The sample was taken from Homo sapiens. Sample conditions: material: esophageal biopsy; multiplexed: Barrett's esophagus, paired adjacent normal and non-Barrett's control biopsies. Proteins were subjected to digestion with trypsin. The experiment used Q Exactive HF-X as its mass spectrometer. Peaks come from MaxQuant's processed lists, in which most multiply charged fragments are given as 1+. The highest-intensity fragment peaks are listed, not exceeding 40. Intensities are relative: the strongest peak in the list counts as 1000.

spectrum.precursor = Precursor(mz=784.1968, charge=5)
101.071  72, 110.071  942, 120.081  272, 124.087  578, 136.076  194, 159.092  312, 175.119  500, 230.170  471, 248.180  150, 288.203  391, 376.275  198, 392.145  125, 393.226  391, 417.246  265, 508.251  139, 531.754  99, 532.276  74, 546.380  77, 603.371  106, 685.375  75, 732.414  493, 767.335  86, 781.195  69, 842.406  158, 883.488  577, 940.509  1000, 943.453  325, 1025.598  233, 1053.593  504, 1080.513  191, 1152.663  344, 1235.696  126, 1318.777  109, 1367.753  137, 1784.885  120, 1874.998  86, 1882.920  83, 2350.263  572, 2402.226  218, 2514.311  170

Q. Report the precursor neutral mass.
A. 3915.948 Da. Working: subtract the proton mass 1.00728 from the m/z, then multiply by 5.

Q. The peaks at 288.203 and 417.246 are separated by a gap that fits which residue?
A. The interval measures 129.043 and matches glutamate (E), residue mass 129.043.

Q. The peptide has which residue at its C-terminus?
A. That is arginine (R).

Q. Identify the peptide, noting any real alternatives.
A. (tmt)-YPIEHGIITNWDDMEK(tmt)IWHHTFYN(deam)ELR
Confidence: near certain, 99%

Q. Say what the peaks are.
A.
110.071: immonium H
120.081: immonium F
136.076: immonium Y
159.092: immonium W
175.119: y(1)
230.170: tag ion
288.203: y(2)
417.246: y(3)
531.754: y(8)-H2O++
532.276: y(4)
603.371: b(3)
732.414: b(4)
842.406: y(6)
943.453: y(7)
1080.513: y(8)
1152.663: b(8)
1235.696: b(9)-H2O
1367.753: b(10)
2514.311: b(17)

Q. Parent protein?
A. Actin, alpha skeletal muscle (ACTA1, P68133), residues 71 to 97 (not unique: other genes encoding it, 1).

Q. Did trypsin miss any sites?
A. 1 missed, following K16.

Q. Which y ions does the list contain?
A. y1, y2, y3, y4, y6, y7 and y8.

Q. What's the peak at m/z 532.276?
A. The signal at m/z 532.276 is annotated y(4): the last 4 residues (NELR), charge 1+.